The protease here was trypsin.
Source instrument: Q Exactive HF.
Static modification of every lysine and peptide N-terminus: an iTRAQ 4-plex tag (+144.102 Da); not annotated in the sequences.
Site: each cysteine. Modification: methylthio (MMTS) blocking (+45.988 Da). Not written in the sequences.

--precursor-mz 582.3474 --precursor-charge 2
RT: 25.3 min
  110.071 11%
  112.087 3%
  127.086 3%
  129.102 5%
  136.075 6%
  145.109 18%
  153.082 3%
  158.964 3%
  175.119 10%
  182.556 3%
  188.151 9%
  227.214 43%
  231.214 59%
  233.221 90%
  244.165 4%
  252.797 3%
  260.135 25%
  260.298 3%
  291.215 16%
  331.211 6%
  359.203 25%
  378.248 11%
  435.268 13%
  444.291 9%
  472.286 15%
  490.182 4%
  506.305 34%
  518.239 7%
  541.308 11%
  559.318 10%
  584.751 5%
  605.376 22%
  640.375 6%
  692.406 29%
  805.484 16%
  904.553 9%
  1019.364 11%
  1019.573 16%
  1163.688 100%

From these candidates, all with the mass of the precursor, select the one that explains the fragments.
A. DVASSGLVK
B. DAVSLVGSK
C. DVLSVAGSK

It's C: DVLSVAGSK.

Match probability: 99%
Ion assignments: cleaved tag 145.109, b1 260.135, y1 291.215, a2 331.211, b2 359.203, y2 378.248, y3 435.268, a3 444.291, b3 472.286, y4 506.305, b4-H2O 541.308, b4 559.318, y5 605.376, b5-H2O 640.375, y6 692.406, y7 805.484, y8 904.553, p 1163.688